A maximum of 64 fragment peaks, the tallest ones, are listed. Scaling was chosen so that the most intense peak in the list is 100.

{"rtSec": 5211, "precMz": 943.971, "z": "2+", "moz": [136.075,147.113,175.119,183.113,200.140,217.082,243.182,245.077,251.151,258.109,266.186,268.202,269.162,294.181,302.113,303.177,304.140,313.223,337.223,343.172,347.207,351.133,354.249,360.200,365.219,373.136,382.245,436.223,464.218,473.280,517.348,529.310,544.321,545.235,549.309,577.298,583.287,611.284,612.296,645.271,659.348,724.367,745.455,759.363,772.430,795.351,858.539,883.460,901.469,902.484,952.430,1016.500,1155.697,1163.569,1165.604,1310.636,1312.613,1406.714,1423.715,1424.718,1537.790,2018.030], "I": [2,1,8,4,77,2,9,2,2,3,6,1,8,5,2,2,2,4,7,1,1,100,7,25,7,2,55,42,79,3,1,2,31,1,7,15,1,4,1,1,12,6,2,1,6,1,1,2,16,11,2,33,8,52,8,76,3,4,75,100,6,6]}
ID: KAC[Trioxidation]IIFFDEIDAIGGAR
Certainty: possible, 60%
Peak annotations:
y1	175.12
b2-17	183.11
b2	200.14
int. DE-28	217.08
int. DE	245.08
y3	303.18
y4-17	343.17
b3	351.13
y4	360.20
a4	436.22
b4	464.22
y5	473.28
y6	544.32
a5	549.31
b5	577.30
y7	659.35
b6	724.37
y8	772.43
y9-18	883.46
y9	901.47
y10	1016.50
y11	1163.57
y12	1310.64
y13	1423.72
y13 isotope	1424.72

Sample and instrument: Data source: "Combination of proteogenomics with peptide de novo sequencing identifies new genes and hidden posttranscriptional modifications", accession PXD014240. Sample species: Sordaria macrospora. Digest: trypsin.